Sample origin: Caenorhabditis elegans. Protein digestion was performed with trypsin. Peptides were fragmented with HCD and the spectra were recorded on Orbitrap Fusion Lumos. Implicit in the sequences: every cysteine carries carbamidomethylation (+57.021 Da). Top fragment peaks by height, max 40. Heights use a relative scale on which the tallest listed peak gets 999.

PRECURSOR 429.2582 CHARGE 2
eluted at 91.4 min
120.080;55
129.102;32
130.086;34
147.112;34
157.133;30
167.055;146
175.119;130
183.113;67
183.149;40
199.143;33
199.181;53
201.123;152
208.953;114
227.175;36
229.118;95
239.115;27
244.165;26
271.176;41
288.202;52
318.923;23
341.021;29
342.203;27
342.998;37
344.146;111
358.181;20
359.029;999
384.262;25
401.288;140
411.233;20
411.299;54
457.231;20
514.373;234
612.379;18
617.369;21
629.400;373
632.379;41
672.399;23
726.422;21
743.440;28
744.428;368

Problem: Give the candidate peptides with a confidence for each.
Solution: LDDILIR
Chance of being right: 90%
Other possibilities: IDDLIIR, 10%
Mass alone cannot separate the I and L versions.

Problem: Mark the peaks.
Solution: 175.119 y1 | 288.202 y2 | 401.288 y3 | 514.373 y4 | 629.400 y5 | 744.428 y6 | 229.118 b2 | 344.146 b3 | 457.231 b4 | 271.176 y2-NH3 | 384.262 y3-NH3 | 612.379 y5-NH3 | 726.422 y6-H2O | 201.123 a2 | 199.181 internal IL-CO | 227.175 internal IL | 342.203 internal DIL

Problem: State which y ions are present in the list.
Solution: y1, y2, y3, y4, y5 and y6.

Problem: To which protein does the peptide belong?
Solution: rRNA biogenesis protein RRP5 (let-716, Q18038), residues 1351 to 1357; number of other genes with the same peptide: 1.

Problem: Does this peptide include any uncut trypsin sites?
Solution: None.

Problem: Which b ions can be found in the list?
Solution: b2, b3 and b4.